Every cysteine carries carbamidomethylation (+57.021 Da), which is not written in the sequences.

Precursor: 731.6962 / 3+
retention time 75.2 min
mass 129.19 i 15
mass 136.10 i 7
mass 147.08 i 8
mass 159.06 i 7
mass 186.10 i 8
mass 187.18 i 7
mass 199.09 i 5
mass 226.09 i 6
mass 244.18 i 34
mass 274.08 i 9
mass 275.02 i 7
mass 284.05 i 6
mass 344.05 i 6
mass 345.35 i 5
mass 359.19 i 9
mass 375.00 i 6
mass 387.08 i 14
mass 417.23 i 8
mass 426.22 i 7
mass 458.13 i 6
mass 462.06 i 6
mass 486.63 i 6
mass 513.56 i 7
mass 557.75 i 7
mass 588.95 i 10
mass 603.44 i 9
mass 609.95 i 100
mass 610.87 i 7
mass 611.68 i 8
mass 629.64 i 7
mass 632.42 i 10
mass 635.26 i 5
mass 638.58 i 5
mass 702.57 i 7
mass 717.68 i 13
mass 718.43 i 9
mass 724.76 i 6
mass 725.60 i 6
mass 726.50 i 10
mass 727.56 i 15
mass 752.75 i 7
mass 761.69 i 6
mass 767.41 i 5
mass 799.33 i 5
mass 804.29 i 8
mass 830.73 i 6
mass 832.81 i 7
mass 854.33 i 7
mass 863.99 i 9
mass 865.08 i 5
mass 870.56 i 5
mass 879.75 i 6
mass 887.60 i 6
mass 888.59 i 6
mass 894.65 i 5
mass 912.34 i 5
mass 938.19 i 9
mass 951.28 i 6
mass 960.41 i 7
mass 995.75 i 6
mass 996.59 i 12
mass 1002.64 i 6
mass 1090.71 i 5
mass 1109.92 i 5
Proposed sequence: ASDIVANAPETEDNYFLVPK
Est. probability: 0.98
Modified residues: none
Molecular formula: C98H149N23O34
Calculated mass: 2192.0637 Da
Precursor error: +1.4 ppm
Explained intensity: 24%
Bond coverage: 8 of 19
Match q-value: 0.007
Species: Methylorubrum extorquens
Measured neutral mass: 2192.067 Da
Order not shown by the fragments: A1-S2, A6-A8, P9-Y15, F16-V18
Annotation:
mass 129.19 i 15 label ?
mass 136.10 i 7 label Y immonium
mass 147.08 i 8 label y1
mass 159.06 i 7 label b2
mass 186.10 i 8 label ?
mass 187.18 i 7 label ?
mass 199.09 i 5 label ?
mass 226.09 i 6 label y2-18
mass 244.18 i 34 label y2
mass 274.08 i 9 label b3
mass 275.02 i 7 label ?
mass 284.05 i 6 label ?
mass 344.05 i 6 label ?
mass 345.35 i 5 label ?
mass 359.19 i 9 label a4
mass 375.00 i 6 label ?
mass 387.08 i 14 label b4
mass 417.23 i 8 label ?
mass 426.22 i 7 label ?
mass 458.13 i 6 label ?
mass 462.06 i 6 label ?
mass 486.63 i 6 label ?
mass 513.56 i 7 label ?
mass 557.75 i 7 label ?
mass 588.95 i 10 label ?
mass 603.44 i 9 label y5
mass 609.95 i 100 label ?
mass 610.87 i 7 label ?
mass 611.68 i 8 label ?
mass 629.64 i 7 label ?
mass 632.42 i 10 label ?
mass 635.26 i 5 label ?
mass 638.58 i 5 label ?
mass 702.57 i 7 label ?
mass 717.68 i 13 label y12-18^2 or y12-17^2
mass 718.43 i 9 label ?
mass 724.76 i 6 label ?
mass 725.60 i 6 label ?
mass 726.50 i 10 label y12^2
mass 727.56 i 15 label ?
mass 752.75 i 7 label ?
mass 761.69 i 6 label ?
mass 767.41 i 5 label ?
mass 799.33 i 5 label ?
mass 804.29 i 8 label ?
mass 830.73 i 6 label ?
mass 832.81 i 7 label ?
mass 854.33 i 7 label y15^2
mass 863.99 i 9 label ?
mass 865.08 i 5 label ?
mass 870.56 i 5 label ?
mass 879.75 i 6 label ?
mass 887.60 i 6 label ?
mass 888.59 i 6 label ?
mass 894.65 i 5 label ?
mass 912.34 i 5 label ?
mass 938.19 i 9 label ?
mass 951.28 i 6 label ?
mass 960.41 i 7 label y17^2
mass 995.75 i 6 label ?
mass 996.59 i 12 label ?
mass 1002.64 i 6 label ?
mass 1090.71 i 5 label ?
mass 1109.92 i 5 label ?

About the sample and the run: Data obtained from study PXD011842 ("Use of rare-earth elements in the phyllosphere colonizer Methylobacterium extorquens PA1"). Sample: Methylorubrum extorquens PA1. The sample: strain: PA1; material: bacterial cells. The sample was digested using trypsin. The spectra come from Orbitrap Fusion, and fragmentation was by HCD. Fragment m/z values are accurate only to about 0.5.